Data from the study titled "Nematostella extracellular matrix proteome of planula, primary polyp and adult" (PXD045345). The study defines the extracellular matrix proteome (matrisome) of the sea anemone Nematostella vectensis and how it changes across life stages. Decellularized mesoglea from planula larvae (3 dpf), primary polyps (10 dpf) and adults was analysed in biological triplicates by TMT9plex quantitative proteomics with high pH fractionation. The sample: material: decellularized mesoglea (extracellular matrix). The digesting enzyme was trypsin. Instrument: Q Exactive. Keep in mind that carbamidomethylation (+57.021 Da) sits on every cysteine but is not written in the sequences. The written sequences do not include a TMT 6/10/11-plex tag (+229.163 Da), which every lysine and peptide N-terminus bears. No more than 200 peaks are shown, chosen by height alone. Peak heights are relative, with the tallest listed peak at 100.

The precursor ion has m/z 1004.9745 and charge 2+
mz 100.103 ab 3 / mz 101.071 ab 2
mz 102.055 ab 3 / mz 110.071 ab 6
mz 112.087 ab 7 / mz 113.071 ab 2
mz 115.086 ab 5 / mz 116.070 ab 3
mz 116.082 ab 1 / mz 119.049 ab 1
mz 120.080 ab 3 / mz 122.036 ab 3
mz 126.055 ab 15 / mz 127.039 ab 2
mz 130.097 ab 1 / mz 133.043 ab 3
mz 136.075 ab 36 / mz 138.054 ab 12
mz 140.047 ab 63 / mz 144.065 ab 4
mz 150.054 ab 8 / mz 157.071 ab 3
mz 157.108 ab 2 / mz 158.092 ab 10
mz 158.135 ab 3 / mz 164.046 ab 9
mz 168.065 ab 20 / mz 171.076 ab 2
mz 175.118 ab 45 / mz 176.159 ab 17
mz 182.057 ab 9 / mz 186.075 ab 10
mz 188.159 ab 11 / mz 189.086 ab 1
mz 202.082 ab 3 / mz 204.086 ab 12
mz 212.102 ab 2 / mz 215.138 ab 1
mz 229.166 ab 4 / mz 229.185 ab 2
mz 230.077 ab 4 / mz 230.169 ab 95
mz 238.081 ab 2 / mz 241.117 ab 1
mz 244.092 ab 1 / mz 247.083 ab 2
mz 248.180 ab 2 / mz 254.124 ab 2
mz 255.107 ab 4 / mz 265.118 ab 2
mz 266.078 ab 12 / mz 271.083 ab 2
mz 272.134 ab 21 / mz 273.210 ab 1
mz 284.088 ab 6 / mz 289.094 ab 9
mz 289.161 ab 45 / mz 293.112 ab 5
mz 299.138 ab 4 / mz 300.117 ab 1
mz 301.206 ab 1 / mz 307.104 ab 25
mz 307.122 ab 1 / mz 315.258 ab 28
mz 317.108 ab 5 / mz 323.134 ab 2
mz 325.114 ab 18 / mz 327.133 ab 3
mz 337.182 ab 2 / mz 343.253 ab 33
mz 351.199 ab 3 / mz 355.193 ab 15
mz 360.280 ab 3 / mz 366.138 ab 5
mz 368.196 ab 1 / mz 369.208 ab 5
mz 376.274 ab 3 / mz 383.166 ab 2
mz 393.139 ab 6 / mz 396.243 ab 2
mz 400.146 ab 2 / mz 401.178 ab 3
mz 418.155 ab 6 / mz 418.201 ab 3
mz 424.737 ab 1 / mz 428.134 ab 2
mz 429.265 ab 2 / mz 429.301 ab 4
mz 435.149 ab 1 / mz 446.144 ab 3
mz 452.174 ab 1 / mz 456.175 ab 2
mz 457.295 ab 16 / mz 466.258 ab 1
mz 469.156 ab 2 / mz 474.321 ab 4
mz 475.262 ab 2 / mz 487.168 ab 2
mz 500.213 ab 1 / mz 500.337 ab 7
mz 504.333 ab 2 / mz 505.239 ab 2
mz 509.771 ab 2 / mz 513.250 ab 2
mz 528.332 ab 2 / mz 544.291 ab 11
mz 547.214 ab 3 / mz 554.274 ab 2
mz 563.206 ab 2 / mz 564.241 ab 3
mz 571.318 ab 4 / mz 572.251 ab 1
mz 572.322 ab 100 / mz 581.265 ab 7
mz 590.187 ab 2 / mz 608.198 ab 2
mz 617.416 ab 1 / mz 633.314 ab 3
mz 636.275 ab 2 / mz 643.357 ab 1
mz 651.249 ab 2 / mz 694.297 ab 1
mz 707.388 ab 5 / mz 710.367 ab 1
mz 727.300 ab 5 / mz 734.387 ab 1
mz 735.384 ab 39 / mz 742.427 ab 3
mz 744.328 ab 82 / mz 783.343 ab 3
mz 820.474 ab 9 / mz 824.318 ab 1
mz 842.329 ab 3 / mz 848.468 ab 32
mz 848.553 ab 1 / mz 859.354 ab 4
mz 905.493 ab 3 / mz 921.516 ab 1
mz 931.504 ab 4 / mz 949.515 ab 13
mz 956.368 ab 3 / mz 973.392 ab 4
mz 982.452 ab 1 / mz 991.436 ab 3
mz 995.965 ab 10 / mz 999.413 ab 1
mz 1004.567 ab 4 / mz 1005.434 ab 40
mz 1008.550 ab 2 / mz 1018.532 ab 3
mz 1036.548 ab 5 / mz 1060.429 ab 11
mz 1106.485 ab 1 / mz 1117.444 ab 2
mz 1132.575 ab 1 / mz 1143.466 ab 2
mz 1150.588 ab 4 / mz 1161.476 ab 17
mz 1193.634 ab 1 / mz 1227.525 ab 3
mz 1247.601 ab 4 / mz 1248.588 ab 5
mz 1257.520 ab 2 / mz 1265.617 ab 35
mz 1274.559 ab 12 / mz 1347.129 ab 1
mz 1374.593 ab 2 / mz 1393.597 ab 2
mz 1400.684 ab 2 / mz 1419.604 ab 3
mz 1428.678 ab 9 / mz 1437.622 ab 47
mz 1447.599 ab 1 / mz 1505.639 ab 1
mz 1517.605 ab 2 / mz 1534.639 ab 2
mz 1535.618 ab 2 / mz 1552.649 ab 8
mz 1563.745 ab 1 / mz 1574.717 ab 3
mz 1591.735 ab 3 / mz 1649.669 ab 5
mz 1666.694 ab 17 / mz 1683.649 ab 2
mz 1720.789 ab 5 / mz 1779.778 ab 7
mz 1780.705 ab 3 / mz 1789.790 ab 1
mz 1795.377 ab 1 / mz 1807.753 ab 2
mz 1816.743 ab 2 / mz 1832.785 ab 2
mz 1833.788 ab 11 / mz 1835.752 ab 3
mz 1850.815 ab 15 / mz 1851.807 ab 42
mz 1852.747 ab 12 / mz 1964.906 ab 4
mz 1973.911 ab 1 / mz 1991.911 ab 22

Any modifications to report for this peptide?
No.

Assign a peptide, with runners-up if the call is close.
#1 LNDYITSNDYYENR (prob. 0.99)

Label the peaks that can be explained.
imm E (102.055), imm R-NH3 (112.087), imm Y (136.075), y1-H2O+ (157.108), y1-NH3+ (158.092), internal TS-H2O (171.076), y1+ (175.118), internal TS (189.086), internal SN (202.082), internal IT (215.138), internal ND (230.077), intact tag (230.169), internal EN (244.092), internal YE-CO (265.118), y2-NH3+ (272.134), y2+ (289.161), internal YE (293.112), internal YY-CO (299.138), a1+ (315.258), internal SND (317.108), internal YY (327.133), b1+ (343.253), internal NDY (393.139), y3-NH3+ (401.178), internal TSND (418.155), y3+ (418.201), a2+ (429.301), internal YYE (456.175), b2+ (457.295), y4-NH3+ (564.241), b3+ (572.322), y4+ (581.265), a4+ (707.388), y5-NH3+ (727.300), b4+ (735.384), y5+ (744.328), a5+ (820.474), y6-NH3+ (842.329), b5+ (848.468), y6+ (859.354), a6+ (921.516), b6-H2O+ (931.504), b6+ (949.515), y7-NH3+ (956.368), y7+ (973.392), parent-H2O++ (995.965), a7+ (1008.550), b7-H2O+ (1018.532), b7+ (1036.548), y8+ (1060.429), b8-H2O+ (1132.575), y9-H2O+ (1143.466), b8+ (1150.588), y9+ (1161.476), b9-H2O+ (1247.601), b9-NH3+ (1248.588), b9+ (1265.617), y10+ (1274.559), a10+ (1400.684), y11-H2O+ (1419.604), b10+ (1428.678), y11+ (1437.622), y12-H2O+ (1534.639), y12-NH3+ (1535.618), y12+ (1552.649), a11+ (1563.745), b11-NH3+ (1574.717), b11+ (1591.735), y13-NH3+ (1649.669), y13+ (1666.694), b12+ (1720.789)

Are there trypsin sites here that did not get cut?
Missed cleavages: none.